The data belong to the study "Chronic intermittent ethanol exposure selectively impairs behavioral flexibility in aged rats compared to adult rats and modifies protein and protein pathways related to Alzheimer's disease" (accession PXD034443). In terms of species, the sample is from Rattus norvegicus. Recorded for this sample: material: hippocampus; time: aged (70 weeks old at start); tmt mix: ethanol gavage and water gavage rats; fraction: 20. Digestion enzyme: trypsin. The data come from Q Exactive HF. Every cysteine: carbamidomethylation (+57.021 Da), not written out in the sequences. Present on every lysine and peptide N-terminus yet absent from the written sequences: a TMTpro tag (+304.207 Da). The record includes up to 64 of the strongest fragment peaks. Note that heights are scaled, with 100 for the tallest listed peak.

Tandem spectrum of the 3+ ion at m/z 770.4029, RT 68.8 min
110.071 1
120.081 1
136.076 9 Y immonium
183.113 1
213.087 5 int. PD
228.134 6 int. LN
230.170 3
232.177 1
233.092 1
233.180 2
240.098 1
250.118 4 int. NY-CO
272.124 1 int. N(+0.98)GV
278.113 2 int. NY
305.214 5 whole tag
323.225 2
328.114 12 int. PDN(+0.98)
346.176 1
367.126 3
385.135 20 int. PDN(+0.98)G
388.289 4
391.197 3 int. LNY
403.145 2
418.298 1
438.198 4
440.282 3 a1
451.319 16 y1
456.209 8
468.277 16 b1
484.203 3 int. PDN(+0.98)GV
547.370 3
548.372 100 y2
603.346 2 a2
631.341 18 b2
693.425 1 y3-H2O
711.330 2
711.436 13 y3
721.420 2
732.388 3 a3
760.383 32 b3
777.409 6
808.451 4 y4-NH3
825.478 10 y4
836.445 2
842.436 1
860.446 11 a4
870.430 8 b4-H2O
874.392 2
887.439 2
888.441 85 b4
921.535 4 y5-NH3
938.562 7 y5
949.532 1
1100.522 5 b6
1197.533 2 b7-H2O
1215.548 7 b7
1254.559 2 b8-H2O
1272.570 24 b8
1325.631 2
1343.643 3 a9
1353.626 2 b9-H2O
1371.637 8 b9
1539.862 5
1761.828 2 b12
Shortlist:
1) YYEQPDN(+0.98)GVLNYPK (confidence 0.99)
Formula: C94[13C]14H159N19[15N]4O32 | Calculated mass: 2308.1873 Da | Error: -0.2 ppm | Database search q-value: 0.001 | Organism: Rattus norvegicus | Stretches of unproven order: P5-D6